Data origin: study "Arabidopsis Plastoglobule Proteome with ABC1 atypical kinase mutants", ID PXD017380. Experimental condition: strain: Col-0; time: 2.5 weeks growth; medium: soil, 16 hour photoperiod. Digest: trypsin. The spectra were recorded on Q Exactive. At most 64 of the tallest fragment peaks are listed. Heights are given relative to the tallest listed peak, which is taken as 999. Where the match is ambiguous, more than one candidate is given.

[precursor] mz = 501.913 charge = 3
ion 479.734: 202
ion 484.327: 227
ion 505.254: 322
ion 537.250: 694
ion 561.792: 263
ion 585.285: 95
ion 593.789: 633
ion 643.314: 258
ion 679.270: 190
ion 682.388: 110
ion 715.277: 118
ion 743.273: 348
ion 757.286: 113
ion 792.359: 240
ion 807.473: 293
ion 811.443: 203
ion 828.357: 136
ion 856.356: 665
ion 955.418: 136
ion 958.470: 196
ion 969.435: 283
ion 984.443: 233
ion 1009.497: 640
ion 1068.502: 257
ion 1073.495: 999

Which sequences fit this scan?
SMVIDM(+15.99)EDHVLKA
Posterior probability: 99%

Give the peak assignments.
m/z 479.734: y8^2+
m/z 505.254: y9-CH4SO^2+
m/z 537.250: y9^2+
m/z 561.792: y10-CH4SO^2+
m/z 585.285: y10-NH3^2+
m/z 593.789: y10^2+
m/z 643.314: y11^2+
m/z 682.388: y6
m/z 811.443: y7
m/z 958.470: y8
m/z 1009.497: y9-CH4SO
m/z 1073.495: y9

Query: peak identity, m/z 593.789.
The annotation at m/z 593.789 is y10^2+, which stands for the last 10 residues (IDMEDHVLKA), charge 2+.

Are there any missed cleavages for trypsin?
The enzyme failed to cut after K12, giving a count of 1.

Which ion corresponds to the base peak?
The peak at m/z 1073.495 is assigned to y9, which represents the last 9 residues (DMEDHVLKA), charge 1+.